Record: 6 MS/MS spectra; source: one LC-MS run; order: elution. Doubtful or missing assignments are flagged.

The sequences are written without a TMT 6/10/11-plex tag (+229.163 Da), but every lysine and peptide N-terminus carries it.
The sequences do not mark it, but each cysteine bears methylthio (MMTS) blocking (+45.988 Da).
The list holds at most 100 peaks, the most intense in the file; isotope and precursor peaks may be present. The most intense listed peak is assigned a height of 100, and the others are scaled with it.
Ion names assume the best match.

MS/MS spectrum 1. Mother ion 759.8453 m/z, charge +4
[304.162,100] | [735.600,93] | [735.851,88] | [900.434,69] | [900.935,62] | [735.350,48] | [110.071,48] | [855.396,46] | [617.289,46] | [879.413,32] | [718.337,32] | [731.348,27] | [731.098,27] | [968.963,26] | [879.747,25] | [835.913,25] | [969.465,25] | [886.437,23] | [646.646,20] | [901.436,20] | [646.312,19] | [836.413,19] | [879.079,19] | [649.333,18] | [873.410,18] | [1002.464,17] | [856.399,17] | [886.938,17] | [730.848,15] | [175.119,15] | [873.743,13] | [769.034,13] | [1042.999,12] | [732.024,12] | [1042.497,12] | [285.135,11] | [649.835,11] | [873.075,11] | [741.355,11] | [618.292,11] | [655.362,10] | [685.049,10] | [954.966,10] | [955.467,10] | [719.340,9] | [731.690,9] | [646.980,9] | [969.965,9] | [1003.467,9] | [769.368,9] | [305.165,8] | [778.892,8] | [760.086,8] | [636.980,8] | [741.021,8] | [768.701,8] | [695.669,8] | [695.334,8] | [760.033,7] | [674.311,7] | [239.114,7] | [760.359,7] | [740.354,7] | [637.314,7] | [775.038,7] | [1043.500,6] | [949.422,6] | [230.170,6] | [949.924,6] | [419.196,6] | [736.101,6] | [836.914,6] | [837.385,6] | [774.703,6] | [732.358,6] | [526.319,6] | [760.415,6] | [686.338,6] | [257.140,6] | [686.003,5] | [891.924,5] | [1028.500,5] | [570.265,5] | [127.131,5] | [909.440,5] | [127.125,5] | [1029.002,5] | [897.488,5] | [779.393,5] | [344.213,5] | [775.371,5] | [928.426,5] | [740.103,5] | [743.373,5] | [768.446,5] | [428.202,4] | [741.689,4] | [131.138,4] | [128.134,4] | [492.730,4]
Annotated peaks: 110.07 (Imm-H) | 127.13 (reporter) | 127.13 (reporter) | 128.13 (reporter) | 131.14 (reporter) | 175.12 (y1) | 230.17 (cleaved tag) | 239.11 (HT internal) | 257.14 (HF-CO internal) | 285.14 (HF internal) | 304.16 (y2) | 305.17 (y2 M+1) | 344.21 (b1) | 428.20 (y7++) | 492.73 (y8-H2O++) | 526.32 (b3-H3PO4) | 570.27 (y9++) | 617.29 (y5) | 618.29 (y5 M+1) | 649.33 (b9-H3PO4++) | 649.84 (b9-H3PO4++ M+1) | 655.36 (b4-H3PO4) | 718.34 (y6) | 719.34 (y6 M+1) | 735.35 (precursor-H3PO4++++) | 735.60 (precursor-H3PO4++++ M+1) | 735.85 (precursor-H3PO4++++ M+2) | 736.10 (precursor-H3PO4++++ M+3) | 743.37 (b11-H3PO4++) | 768.45 (b5-H3PO4) | 778.89 (b12-H3PO4++) | 779.39 (b12-H3PO4++ M+1) | 835.91 (b13-H3PO4++) | 836.41 (b13-H3PO4++ M+1) | 836.91 (b13-H3PO4++ M+2) | 837.39 (y7-H2O) | 855.40 (y7) | 856.40 (y7 M+1) | 897.49 (b6-H3PO4) | 900.43 (b14-H3PO4++) | 900.94 (b14-H3PO4++ M+1) | 901.44 (b14-H3PO4++ M+2) | 949.42 (b14++) | 949.92 (b14++ M+1) | 968.96 (b15-H3PO4++) | 969.47 (b15-H3PO4++ M+1) | 969.97 (b15-H3PO4++ M+2) | 1002.46 (y8) | 1003.47 (y8 M+1) | 1042.50 (b16-H3PO4++) | 1043.00 (b16-H3PO4++ M+1) | 1043.50 (b16-H3PO4++ M+2)
Top hit: NLS(ph)ELEREDSTANEHFHTPTDER - 0.99
Chemical formula: C120[13C]4H192N36[15N]O50P; Explained intensity: 67%; Measured neutral mass: 3035.352 Da

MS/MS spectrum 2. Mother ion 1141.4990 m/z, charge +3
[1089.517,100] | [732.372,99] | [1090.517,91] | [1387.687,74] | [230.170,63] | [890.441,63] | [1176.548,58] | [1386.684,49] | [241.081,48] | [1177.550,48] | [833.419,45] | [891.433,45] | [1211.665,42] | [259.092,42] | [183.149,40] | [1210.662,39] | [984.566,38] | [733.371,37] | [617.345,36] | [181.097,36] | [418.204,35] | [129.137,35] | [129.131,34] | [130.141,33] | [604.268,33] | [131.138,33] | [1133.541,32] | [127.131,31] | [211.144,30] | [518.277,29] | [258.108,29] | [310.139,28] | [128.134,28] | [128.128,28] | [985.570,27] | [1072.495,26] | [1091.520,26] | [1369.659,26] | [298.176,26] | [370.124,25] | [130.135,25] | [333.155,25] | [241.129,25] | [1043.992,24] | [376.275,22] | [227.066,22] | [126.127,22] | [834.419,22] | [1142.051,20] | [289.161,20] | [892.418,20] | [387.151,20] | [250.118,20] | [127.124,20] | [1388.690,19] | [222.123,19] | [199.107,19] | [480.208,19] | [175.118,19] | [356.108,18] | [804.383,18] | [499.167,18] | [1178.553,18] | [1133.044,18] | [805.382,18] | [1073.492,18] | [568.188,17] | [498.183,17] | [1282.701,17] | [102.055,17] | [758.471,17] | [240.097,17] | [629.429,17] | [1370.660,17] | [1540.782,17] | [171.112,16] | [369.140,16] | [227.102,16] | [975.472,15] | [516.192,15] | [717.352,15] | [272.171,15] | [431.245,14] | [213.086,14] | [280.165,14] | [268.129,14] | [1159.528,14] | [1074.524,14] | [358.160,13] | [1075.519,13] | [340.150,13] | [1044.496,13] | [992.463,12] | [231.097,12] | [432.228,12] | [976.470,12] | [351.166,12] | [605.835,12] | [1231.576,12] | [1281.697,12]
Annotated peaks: 102.06 (Imm-E) | 126.13 (reporter) | 127.12 (reporter) | 127.13 (reporter) | 128.13 (reporter) | 128.13 (reporter) | 129.13 (reporter) | 129.14 (reporter) | 130.14 (reporter) | 130.14 (reporter) | 131.14 (reporter) | 230.17 (cleaved tag) | 280.17 (PLS-H2O internal) | 289.16 (y2) | 298.18 (PLS internal) | 418.20 (y3) | 431.25 (b2) | 518.28 (b3) | 604.27 (y5) | 617.35 (b4) | 717.35 (y6) | 732.37 (b5) | 733.37 (b5 M+1) | 804.38 (y7) | 805.38 (y7 M+1) | 833.42 (b6) | 834.42 (b6 M+1) | 890.44 (b7) | 992.46 (y9) | 1072.50 (y10-NH3) | 1073.49 (y10-NH3 M+1) | 1074.52 (b9) | 1075.52 (b9 M+1) | 1089.52 (y10) | 1090.52 (y10 M+1) | 1091.52 (y10 M+2) | 1159.53 (y11-NH3) | 1176.55 (y11) | 1177.55 (y11 M+1) | 1178.55 (y11 M+2) | 1369.66 (y13-NH3) | 1370.66 (y13-NH3 M+1) | 1386.68 (y13) | 1387.69 (y13 M+1) | 1388.69 (y13 M+2)
Top hit: SNSVDTGPSSS(ph)LST(ph)PTEPLSPTSSLGEERN - 0.15 or SNSVDTGPSS(ph)SLST(ph)PTEPLSPTSSLGEERN - 0.15 or SNSVDTGPSSSLS(ph)T(ph)PTEPLSPTSSLGEERN - 0.15 or SNSVDTGPSS(ph)S(ph)LSTPTEPLSPTSSLGEERN - 0.10
The doubt is over which residue is modified.
Measured neutral mass: 3421.475 Da

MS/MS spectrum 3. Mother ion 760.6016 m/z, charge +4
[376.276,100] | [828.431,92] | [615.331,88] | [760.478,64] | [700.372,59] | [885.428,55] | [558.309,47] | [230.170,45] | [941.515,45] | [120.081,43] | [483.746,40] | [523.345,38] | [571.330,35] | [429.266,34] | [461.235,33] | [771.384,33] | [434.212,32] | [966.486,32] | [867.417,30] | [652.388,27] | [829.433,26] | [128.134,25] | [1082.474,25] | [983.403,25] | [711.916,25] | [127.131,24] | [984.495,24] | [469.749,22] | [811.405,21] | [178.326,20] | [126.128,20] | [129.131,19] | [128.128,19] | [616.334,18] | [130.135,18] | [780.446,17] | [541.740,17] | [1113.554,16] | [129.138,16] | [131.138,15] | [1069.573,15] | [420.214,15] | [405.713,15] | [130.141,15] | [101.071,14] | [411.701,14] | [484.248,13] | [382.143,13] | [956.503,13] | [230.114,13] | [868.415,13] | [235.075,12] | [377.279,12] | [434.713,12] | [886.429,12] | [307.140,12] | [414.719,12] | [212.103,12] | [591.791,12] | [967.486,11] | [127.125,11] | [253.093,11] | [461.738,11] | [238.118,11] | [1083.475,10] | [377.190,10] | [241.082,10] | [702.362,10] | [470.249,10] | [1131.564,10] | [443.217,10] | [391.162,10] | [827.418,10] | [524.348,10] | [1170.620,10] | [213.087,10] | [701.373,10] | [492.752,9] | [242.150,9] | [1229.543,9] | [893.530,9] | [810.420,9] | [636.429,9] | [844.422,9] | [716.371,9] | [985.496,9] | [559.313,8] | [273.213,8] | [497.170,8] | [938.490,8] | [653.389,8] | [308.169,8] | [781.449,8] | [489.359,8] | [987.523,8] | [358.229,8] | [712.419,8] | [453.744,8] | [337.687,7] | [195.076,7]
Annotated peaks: 101.07 (Imm-Q) | 120.08 (Imm-F) | 126.13 (reporter) | 127.13 (reporter) | 127.13 (reporter) | 128.13 (reporter) | 128.13 (reporter) | 129.13 (reporter) | 129.14 (reporter) | 130.14 (reporter) | 130.14 (reporter) | 131.14 (reporter) | 230.17 (cleaved tag) | 273.21 (a1) | 358.23 (b2) | 376.28 (y1) | 377.28 (y1 M+1) | 391.16 (FDQ internal) | 429.27 (b3) | 523.35 (y2) | 524.35 (y2 M+1) | 558.31 (b4) | 559.31 (b4 M+1) | 615.33 (b5) | 616.33 (b5 M+1) | 652.39 (y3) | 653.39 (y3 M+1) | 702.36 (b6) | 771.38 (b7-H3PO4) | 780.45 (y4) | 781.45 (y4 M+1) | 885.43 (b8-H3PO4) | 886.43 (b8-H3PO4 M+1) | 893.53 (y5) | 983.40 (b8) | 984.50 (b9-H3PO4) | 985.50 (b9-H3PO4 M+1) | 1082.47 (b9) | 1083.48 (b9 M+1) | 1131.56 (b10-H3PO4) | 1229.54 (b10)
Top hit: AGAEGSS(ph)NVFS(ph)MFDQTQIQEFK - 0.50 or AGAEGSS(ph)NVFSMFDQT(ph)QIQEFK - 0.35
The doubt is over which residue is modified.
Measured neutral mass: 3038.377 Da

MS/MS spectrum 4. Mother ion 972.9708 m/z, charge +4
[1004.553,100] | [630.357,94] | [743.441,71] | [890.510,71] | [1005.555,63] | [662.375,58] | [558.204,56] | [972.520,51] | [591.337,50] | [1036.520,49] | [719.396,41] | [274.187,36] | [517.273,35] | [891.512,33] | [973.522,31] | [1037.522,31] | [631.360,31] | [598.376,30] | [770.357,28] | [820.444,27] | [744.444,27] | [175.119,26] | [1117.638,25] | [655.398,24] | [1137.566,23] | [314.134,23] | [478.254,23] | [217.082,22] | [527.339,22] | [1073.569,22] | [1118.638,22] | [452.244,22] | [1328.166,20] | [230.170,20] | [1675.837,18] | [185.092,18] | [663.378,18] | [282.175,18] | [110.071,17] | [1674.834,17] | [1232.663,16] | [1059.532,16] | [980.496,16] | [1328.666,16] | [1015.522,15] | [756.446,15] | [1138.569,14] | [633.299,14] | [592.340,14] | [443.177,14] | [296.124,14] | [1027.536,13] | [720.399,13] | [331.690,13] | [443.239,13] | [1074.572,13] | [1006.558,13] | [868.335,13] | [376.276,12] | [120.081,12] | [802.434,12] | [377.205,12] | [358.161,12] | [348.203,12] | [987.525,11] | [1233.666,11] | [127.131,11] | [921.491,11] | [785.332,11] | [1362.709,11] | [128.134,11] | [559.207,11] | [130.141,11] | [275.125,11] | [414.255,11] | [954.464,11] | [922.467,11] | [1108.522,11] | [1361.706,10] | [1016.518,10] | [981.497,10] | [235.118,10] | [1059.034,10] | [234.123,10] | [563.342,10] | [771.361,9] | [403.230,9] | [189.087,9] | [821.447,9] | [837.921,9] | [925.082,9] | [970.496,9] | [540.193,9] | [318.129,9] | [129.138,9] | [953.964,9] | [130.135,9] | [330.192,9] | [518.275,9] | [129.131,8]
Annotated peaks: 110.07 (Imm-H) | 120.08 (Imm-F) | 127.13 (reporter) | 128.13 (reporter) | 129.13 (reporter) | 129.14 (reporter) | 130.14 (reporter) | 130.14 (reporter) | 175.12 (y1) | 185.09 (PS internal) | 189.09 (TD-CO internal) | 217.08 (TD internal) | 230.17 (cleaved tag) | 235.12 (HP internal) | 274.19 (y2) | 275.13 (HH internal) | 296.12 (DTP-H2O internal) | 314.13 (DTP internal) | 318.13 (TTD internal) | 348.20 (HPI internal) | 358.16 (EDI internal) | 377.21 (b1) | 403.23 (y3) | 414.26 (b2-CH4SO) | 443.18 (PSEE internal) | 478.25 (b2) | 517.27 (y4) | 518.28 (y4 M+1) | 527.34 (b3-CH4SO) | 558.20 (PSEED internal) | 559.21 (PSEED internal M+1) | 563.34 (a3) | 591.34 (b3) | 592.34 (b3 M+1) | 598.38 (b4-CH4SO) | 630.36 (y5) | 631.36 (y5 M+1) | 655.40 (b5-CH4SO) | 662.38 (b4) | 663.38 (b4 M+1) | 719.40 (b5) | 720.40 (b5 M+1) | 743.44 (y6) | 744.44 (y6 M+1) | 756.45 (b6-CH4SO) | 802.43 (b6-H2O) | 820.44 (b6) | 821.45 (b6 M+1) | 837.92 (y14++) | 890.51 (y7) | 891.51 (y7 M+1) | 921.49 (b7) | 953.96 (b16-H3PO4++) | 954.46 (b16-H3PO4++ M+1) | 972.52 (b8-CH4SO) | 973.52 (b8-CH4SO M+1) | 987.53 (y8-NH3) | 1004.55 (y8) | 1005.56 (y8 M+1) | 1006.56 (y8 M+2) | 1036.52 (b8) | 1037.52 (b8 M+1) | 1059.03 (b18-H3PO4++) | 1059.53 (b18-H3PO4++ M+1) | 1073.57 (b9-CH4SO) | 1074.57 (b9-CH4SO M+1) | 1117.64 (y9) | 1118.64 (y9 M+1) | 1137.57 (b9) | 1138.57 (b9 M+1) | 1232.66 (y10) | 1233.67 (y10 M+1) | 1361.71 (y11) | 1362.71 (y11 M+1) | 1674.83 (y14) | 1675.84 (y14 M+1)
Top hit: M(ox)TIAGTTDTPT(ph)DVTHHPIPSEEDINFILNEVR - 0.50 or M(ox)TIAGTTDTPTDVT(ph)HHPIPSEEDINFILNEVR - 0.45
The doubt is over which residue is modified.
Measured neutral mass: 3887.854 Da

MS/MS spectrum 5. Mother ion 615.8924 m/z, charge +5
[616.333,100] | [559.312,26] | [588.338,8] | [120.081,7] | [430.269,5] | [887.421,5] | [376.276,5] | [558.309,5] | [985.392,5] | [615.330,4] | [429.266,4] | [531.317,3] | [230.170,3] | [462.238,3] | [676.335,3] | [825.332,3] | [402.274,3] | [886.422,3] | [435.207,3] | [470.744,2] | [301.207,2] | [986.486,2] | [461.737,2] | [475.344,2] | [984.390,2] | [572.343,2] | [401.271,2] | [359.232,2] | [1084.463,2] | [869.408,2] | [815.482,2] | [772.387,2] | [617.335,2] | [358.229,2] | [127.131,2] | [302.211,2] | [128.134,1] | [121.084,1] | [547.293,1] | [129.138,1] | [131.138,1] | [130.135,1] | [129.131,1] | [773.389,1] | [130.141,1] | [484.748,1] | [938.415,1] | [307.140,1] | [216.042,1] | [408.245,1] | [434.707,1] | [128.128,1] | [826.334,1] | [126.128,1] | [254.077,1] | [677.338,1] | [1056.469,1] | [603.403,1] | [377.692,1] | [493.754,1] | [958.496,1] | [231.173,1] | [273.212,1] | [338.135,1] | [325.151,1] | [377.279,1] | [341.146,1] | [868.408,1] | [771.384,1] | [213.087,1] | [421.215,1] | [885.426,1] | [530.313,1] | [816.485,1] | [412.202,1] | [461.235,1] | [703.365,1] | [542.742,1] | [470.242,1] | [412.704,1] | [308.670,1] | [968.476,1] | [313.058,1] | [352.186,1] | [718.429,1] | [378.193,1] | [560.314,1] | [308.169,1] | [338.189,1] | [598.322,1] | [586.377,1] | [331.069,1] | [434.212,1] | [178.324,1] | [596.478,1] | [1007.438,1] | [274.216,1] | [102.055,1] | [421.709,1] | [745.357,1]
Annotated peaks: 102.06 (Imm-E) | 120.08 (Imm-F) | 121.08 (Imm-F M+1) | 126.13 (reporter) | 127.13 (reporter) | 128.13 (reporter) | 128.13 (reporter) | 129.13 (reporter) | 129.14 (reporter) | 130.14 (reporter) | 130.14 (reporter) | 131.14 (reporter) | 216.04 (Imm-Y(ph)) | 230.17 (cleaved tag) | 231.17 (cleaved tag M+1) | 376.28 (y1) | 377.28 (y1 M+1) | 408.25 (y5++) | 475.34 (y2) | 547.29 (b3) | 586.38 (y3-NH3) | 603.40 (y3) | 676.34 (b4) | 677.34 (b4 M+1) | 718.43 (y4) | 815.48 (y5) | 816.49 (y5 M+1) | 825.33 (b5) | 826.33 (b5 M+1) | 938.42 (b6) | 1007.44 (b7-H2O)
Top hit: STEECLSY(ph)FGVSETTGLTPDQVK - 0.30 or STEECLSYFGVSETTGLT(ph)PDQVK - 0.25 or STEECLS(ph)YFGVSETTGLTPDQVK - 0.15 or STEECLSYFGVS(ph)ETTGLTPDQVK - 0.10
The doubt is over which residue is modified.
Measured neutral mass: 3074.426 Da

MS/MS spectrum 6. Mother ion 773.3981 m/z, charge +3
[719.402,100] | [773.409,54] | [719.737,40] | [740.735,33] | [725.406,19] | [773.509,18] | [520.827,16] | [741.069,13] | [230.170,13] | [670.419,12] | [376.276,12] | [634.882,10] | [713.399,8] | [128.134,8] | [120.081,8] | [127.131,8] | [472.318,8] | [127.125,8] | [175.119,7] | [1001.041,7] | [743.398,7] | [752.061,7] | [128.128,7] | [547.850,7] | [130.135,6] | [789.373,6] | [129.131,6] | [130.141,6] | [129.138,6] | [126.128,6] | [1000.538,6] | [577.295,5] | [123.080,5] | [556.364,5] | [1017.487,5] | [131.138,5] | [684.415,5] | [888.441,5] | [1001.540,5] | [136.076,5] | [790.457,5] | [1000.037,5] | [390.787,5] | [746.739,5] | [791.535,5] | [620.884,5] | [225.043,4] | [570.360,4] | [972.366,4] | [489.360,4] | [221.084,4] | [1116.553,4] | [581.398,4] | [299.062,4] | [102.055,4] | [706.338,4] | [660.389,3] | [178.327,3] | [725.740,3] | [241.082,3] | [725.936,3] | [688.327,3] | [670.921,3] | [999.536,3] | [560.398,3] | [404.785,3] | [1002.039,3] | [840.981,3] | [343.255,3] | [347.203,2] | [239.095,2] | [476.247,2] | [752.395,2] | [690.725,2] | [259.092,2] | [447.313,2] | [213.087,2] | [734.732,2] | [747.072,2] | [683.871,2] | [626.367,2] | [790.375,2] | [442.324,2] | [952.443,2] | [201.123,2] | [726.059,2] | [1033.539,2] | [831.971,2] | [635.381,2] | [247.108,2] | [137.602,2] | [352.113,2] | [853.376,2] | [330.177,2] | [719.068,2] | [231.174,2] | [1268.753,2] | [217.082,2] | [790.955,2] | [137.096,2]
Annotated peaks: 102.06 (Imm-E) | 126.13 (reporter) | 127.13 (reporter) | 127.13 (reporter) | 128.13 (reporter) | 128.13 (reporter) | 129.13 (reporter) | 129.14 (reporter) | 130.14 (reporter) | 130.14 (reporter) | 131.14 (reporter) | 136.08 (Imm-Y) | 175.12 (y1) | 230.17 (cleaved tag) | 231.17 (cleaved tag M+1) | 330.18 (y3-NH3) | 343.26 (b1) | 347.20 (y3) | 404.79 (b5++) | 442.32 (b2) | 476.25 (y4) | 520.83 (b7-H3PO4++) | 570.36 (b8-H3PO4++) | 577.30 (y5) | 581.40 (b3-NH3) | 634.88 (b9-H3PO4++) | 635.38 (b9-H3PO4++ M+1) | 683.87 (b9++) | 684.42 (b10-H3PO4++) | 688.33 (y6-H2O) | 706.34 (y6) | 740.74 (precursor-H3PO4+++) | 741.07 (precursor-H3PO4+++ M+1) | 752.06 (precursor-CH4SO+++) | 752.40 (precursor-CH4SO+++ M+1) | 789.37 (y7-CH4SO) | 790.38 (y7-CH4SO M+1) | 791.54 (b5-NH3) | 853.38 (y7) | 888.44 (y8-CH4SO) | 952.44 (y8) | 1017.49 (y9-CH4SO) | 1116.55 (y10-CH4SO) | 1268.75 (b9-H3PO4)
Top hit: LVRPLYS(ph)VEVM(ox)ETETAR - 0.99
Chemical formula: C95[13C]4H166N24[15N]O34PS; Explained intensity: 37%; Measured neutral mass: 2317.172 Da

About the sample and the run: Taxon: Mus musculus. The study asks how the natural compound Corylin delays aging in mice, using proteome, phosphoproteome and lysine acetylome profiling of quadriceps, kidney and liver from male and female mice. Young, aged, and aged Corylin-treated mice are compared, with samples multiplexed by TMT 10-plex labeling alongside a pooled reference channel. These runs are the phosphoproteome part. The digest was prepared with trypsin. MS instrument: Orbitrap Fusion Lumos.